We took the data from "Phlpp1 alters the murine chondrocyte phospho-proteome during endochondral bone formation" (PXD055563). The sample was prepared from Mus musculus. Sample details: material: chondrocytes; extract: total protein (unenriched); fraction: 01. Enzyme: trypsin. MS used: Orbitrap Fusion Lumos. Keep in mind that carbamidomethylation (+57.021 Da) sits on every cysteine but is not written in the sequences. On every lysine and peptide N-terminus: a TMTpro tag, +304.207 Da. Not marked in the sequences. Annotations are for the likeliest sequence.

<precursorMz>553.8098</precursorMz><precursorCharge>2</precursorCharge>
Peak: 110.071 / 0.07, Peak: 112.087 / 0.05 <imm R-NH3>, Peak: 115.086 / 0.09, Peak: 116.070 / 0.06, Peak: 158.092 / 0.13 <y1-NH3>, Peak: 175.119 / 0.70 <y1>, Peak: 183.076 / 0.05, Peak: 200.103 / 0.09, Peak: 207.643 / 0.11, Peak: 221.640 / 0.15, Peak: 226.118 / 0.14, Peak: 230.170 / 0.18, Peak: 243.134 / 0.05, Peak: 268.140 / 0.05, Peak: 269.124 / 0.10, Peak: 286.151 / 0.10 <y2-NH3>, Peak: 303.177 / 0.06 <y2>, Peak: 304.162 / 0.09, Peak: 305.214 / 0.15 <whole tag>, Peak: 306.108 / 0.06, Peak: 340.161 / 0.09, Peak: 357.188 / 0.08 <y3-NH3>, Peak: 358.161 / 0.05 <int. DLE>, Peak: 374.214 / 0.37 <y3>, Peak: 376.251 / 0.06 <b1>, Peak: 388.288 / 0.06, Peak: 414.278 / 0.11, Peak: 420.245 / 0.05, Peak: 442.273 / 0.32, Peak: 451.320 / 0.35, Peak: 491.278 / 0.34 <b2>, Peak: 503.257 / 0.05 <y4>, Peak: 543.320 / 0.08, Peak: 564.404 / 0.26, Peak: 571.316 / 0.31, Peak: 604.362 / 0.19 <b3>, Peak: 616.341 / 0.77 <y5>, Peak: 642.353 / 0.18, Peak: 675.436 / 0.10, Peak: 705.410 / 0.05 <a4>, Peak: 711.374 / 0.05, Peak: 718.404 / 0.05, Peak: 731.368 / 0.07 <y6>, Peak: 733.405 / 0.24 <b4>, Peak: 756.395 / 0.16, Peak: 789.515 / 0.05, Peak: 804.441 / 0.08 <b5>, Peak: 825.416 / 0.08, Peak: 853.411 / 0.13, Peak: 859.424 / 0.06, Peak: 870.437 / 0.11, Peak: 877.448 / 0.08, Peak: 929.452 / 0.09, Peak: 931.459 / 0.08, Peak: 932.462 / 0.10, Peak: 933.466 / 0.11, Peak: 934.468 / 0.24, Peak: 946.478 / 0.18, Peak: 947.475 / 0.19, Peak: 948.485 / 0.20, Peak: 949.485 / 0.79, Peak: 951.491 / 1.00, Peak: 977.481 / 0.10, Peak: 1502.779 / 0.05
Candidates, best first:
1. ADLEAQR [secure, 99%]
Chemical formula: C40[13C]7H80N12[15N]2O16
Precursor error: -0.2 ppm
Intensity explained: 33%
Bond coverage: 6 of 6
Protein's organism: Mus musculus
Observed mass: 1105.605 Da